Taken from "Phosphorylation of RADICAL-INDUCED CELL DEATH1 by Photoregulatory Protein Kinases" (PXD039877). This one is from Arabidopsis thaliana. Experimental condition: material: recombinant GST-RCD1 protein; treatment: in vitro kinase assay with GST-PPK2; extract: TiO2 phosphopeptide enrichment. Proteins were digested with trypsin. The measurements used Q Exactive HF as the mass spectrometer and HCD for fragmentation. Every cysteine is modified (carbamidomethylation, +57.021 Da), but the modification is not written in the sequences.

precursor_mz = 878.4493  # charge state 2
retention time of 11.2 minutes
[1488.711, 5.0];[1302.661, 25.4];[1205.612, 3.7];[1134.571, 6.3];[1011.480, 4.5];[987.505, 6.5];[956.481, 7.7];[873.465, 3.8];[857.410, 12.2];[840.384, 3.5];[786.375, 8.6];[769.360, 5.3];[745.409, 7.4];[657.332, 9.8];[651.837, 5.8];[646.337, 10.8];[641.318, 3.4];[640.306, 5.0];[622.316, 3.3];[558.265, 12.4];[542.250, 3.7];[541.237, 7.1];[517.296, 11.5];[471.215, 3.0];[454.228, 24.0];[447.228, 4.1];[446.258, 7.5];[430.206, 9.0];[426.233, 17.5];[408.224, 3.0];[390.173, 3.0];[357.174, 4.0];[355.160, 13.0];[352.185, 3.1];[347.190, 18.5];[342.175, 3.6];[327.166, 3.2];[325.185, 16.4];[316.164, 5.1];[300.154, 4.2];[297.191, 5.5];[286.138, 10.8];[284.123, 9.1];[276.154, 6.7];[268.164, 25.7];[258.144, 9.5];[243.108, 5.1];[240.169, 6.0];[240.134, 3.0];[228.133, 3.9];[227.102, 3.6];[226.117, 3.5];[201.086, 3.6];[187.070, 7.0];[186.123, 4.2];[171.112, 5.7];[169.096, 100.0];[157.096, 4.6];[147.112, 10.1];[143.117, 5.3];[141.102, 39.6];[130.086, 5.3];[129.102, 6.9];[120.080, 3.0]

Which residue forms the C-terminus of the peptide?
It is lysine (K).

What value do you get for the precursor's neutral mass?
1754.884 Da [(m/z − 1.00728) × 2].

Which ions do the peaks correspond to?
[(147.112, "y1"), (276.154, "y2"), (347.190, "y3"), (446.258, "y4"), (517.296, "y5"), (646.337, "y6"), (745.409, "y7"), (873.465, "y8"), (987.505, "y9"), (1134.571, "y10"), (1205.612, "y11"), (1302.661, "y12"), (651.837, "y12^2+"), (169.096, "b2"), (268.164, "b3"), (325.185, "b4"), (454.228, "b5"), (622.316, "b7"), (1011.480, "b10"), (129.102, "y1-H2O"), (130.086, "y1-NH3"), (258.144, "y2-H2O"), (141.102, "a2"), (240.169, "a3"), (297.191, "a4"), (426.233, "a5"), (143.117, "internal-AV-CO"), (157.096, "internal-VG"), (171.112, "internal-AV"), (187.070, "internal-GE"), (201.086, "internal-EA"), (227.102, "internal-EP"), (228.133, "internal-QV"), (243.108, "internal-NQ"), (284.123, "internal-GEP"), (286.138, "internal-VGE"), (300.154, "internal-VEA"), (316.164, "internal-PAF"), (342.175, "internal-NQV"), (355.160, "internal-GEPA"), (357.174, "internal-QVE"), (390.173, "internal-FNQ"), (430.206, "internal-PAFN"), (471.215, "internal-NQVE"), (558.265, "internal-PAFNQ"), (657.332, "internal-PAFNQV"), (120.080, "imm. F")]

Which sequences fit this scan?
- PAVGEPAFNQVEAVAEK, probability 0.99

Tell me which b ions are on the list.
b2, b3, b4, b5, b7 and b10.